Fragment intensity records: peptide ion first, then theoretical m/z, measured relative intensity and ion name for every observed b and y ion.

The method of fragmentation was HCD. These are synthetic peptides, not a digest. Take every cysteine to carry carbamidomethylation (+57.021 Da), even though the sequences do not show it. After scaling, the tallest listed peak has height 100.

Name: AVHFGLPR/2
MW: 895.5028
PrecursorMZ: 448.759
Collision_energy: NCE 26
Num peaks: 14
171.113 2 b2
175.119 1 y1
272.172 3 y2
308.172 21 b3
363.706 100 y6++
385.256 1 y3
413.240 6 y7++
442.277 29 y4
455.240 4 b4
512.262 1 b5
589.346 49 y5
625.346 2 b6
726.405 15 y6
825.473 1 y7

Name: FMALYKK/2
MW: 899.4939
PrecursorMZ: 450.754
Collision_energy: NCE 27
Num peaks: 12
147.113 6 y1
275.208 9 y2
279.116 19 b2
311.700 2 y5++
350.153 8 b3
377.220 6 y6++
438.271 12 y3
463.237 1 b4
551.355 13 y4
622.392 100 y5
626.301 1 b5
753.433 32 y6

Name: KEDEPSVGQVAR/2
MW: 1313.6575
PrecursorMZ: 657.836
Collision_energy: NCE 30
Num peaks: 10
175.119 20 y1
258.145 16 b2
373.172 20 b3
502.214 18 b4
530.305 15 y5
785.368 9 b7
813.458 100 y8
942.500 27 y9
1057.527 53 y10
1186.570 30 y11

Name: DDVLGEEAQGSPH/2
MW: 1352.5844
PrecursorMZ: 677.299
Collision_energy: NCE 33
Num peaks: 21
156.077 29 y1
231.061 55 b2
253.130 96 y2
330.130 100 b3
340.162 11 y3
397.183 29 y4
427.686 1 y8++
443.214 6 b4
456.196 1 y9++
500.235 5 b5
512.738 4 y10++
525.242 9 y5
596.279 22 y6
629.278 3 b6
725.321 17 y7
758.320 1 b7
829.357 1 b8
854.364 9 y8
911.385 62 y9
1024.469 20 y10
1123.538 1 y11

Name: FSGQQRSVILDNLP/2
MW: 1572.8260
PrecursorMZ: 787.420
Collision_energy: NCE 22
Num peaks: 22
116.071 5 y1
229.155 4 y2
235.108 1 b2
343.198 1 y3
420.188 1 b4
445.728 1 b8++
458.225 2 y4
502.270 2 b9++
558.812 3 b10++
571.309 2 y5
616.325 10 b11++
673.347 59 b12++
684.393 1 y6
704.347 1 b6
729.889 100 b13++
791.379 1 b7
890.448 5 b8
1003.532 10 b9
1116.616 7 b10
1231.643 3 b11
1345.686 5 b12
1458.770 4 b13

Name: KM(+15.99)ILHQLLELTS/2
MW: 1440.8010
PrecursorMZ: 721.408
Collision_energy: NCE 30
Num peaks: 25
106.050 1 y1
207.098 24 y2
276.138 2 b2
320.182 4 y3
384.215 24 b6++
389.222 4 b3
440.757 36 b7++
449.224 2 y4
497.299 32 b8++
502.306 5 b4
561.821 100 b9++
618.363 36 b10++
639.365 10 b5
668.886 14 b11++
675.392 1 y6
767.423 7 b6
803.451 1 y7
880.507 9 b7
940.510 2 y8
993.591 9 b8
1053.594 1 y9
1122.634 12 b9
1166.678 1 y10
1235.718 4 b10
1313.713 1 y11

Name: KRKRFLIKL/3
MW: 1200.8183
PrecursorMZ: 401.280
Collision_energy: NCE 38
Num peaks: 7
132.102 100 y1
260.197 19 y2
285.203 35 b2
358.738 33 b5++
415.280 48 b6++
471.822 16 b7++
535.869 32 b8++

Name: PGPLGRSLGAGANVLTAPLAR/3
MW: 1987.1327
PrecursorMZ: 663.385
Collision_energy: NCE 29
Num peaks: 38
155.081 6 b2
175.119 5 y1
228.650 3 y4++
246.156 1 y2
252.134 1 b3
264.169 1 y5++
365.218 3 b4
371.235 2 y7++
389.732 1 b8++
418.243 1 b9++
422.240 1 b5
453.761 4 b10++
456.293 28 y4
482.272 9 b11++
517.791 17 b12++
527.330 24 y5
574.812 100 b13++
578.341 1 b6
624.346 62 b14++
628.378 79 y6
680.888 11 b15++
731.412 4 b16++
741.462 67 y7
766.931 1 b17++
778.457 4 b8
812.468 5 y17++
835.478 2 b9
840.530 11 y8
906.516 4 b10
907.518 2 b20++
917.536 8 y19++
946.047 10 y20++
954.573 7 y9
963.537 3 b11
1034.574 7 b12
1148.617 8 b13
1210.690 1 y13
1247.686 4 b14

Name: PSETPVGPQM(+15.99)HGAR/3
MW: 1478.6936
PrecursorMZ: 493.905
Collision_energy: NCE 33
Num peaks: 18
175.119 22 y1
185.092 33 b2
303.178 19 y3
314.135 12 b3
406.695 20 y7++
415.182 32 b4
435.206 68 y8++
440.236 20 y4
484.740 24 y9++
533.267 100 y10++
583.790 29 y11++
587.272 11 y5
611.304 35 b6
648.312 12 y12++
668.325 22 b7
691.828 23 y13++
812.383 14 y7
869.405 36 y8

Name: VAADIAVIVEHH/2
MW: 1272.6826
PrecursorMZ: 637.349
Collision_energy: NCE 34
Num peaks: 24
156.077 43 y1
171.113 100 b2
242.150 20 b3
293.136 46 y2
357.177 69 b4
367.203 1 y6++
402.722 2 y7++
422.178 26 y3
459.264 2 y8++
470.261 20 b5
516.777 1 y9++
521.247 33 y4
541.298 14 b6
552.296 2 y10++
587.814 1 y11++
634.331 38 y5
640.366 4 b7
733.399 29 y6
753.451 1 b8
804.436 44 y7
917.520 9 y8
1032.547 9 y9
1103.584 11 y10
1174.621 3 y11